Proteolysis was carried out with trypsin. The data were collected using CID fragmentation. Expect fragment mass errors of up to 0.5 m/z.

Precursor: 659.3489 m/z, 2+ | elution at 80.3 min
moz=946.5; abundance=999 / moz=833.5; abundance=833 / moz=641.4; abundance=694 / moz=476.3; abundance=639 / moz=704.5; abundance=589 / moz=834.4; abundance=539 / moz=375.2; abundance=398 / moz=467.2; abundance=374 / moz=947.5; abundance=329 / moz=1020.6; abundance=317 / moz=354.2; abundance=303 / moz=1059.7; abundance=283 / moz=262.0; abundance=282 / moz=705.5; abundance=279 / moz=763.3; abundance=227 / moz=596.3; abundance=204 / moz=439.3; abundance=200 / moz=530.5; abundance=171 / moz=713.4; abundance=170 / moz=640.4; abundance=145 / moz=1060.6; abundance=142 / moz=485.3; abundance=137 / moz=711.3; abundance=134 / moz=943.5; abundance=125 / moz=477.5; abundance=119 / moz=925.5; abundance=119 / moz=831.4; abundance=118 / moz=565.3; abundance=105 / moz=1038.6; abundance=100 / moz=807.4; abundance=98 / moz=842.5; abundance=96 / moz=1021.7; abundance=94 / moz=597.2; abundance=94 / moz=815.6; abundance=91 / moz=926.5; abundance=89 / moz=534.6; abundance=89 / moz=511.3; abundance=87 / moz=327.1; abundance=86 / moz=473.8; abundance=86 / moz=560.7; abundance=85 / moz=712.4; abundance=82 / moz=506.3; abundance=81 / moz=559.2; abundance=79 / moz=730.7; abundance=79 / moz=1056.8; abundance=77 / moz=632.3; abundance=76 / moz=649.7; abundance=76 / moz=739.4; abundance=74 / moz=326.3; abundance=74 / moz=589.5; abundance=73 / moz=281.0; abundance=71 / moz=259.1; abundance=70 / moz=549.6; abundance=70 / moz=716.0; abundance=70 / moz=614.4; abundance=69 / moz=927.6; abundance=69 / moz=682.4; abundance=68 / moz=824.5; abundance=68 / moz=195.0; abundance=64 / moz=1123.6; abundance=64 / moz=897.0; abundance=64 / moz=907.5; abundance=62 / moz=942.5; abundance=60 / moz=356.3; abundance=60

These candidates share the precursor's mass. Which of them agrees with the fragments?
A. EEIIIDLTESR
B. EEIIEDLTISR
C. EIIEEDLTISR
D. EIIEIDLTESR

B, peptide EEIIEDLTISR.

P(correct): 99%
Fragment assignments: 375.2 is y3; 476.3 is y4; 589.5 is y5; 704.5 is y6; 833.5 is y7; 946.5 is y8; 473.8 is y8^2+; 1059.7 is y9; 530.5 is y9^2+; 259.1 is b2; 485.3 is b4; 614.4 is b5; 842.5 is b7; 943.5 is b8; 354.2 is b3-18; 467.2 is b4-18; 596.3 is b5-18; 711.3 is b6-18; 824.5 is b7-18; 925.5 is b8-18; 1038.6 is b9-18; 477.5 is y4 iso1; 597.2 is b5-18 iso1; 705.5 is y6 iso1; 834.4 is y7 iso1; 926.5 is b8-18 iso1; 947.5 is y8 iso1; 1060.6 is y9 iso1